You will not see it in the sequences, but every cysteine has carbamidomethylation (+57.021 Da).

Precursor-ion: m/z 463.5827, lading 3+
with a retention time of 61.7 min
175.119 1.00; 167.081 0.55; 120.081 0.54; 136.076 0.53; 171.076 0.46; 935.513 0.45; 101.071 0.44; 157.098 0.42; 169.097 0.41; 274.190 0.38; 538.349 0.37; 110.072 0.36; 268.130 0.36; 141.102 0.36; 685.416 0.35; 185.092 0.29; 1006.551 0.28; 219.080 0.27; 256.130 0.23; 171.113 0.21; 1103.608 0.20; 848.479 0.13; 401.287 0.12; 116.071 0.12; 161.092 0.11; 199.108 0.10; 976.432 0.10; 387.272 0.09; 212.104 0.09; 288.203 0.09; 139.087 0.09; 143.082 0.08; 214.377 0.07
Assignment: PSTPASYFHLLR (near certain)
Intensity explained: 76%
Backbone bonds with an ion: 10 of 11
Order taken from the database: P1-S2
Fragment matches:
110.072	imm H
120.081	imm F
136.076	imm Y
141.102	int PA-CO
157.098	a2
167.081	b2-H2O
169.097	int PA
171.113	int TP-CO
175.119	y1
185.092	b2
199.108	int TP
256.130	int PAS
268.130	b3-H2O
288.203	y2
401.287	y3
538.349	y4
685.416	y5
848.479	y6
935.513	y7
1006.551	y8
1103.608	y9

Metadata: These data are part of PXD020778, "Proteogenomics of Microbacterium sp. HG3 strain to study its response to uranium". Biological source: Microbacterium sp. Conditions of this sample: strain: HG3. Peptides were produced with trypsin as the protease. Run on Q Exactive HF.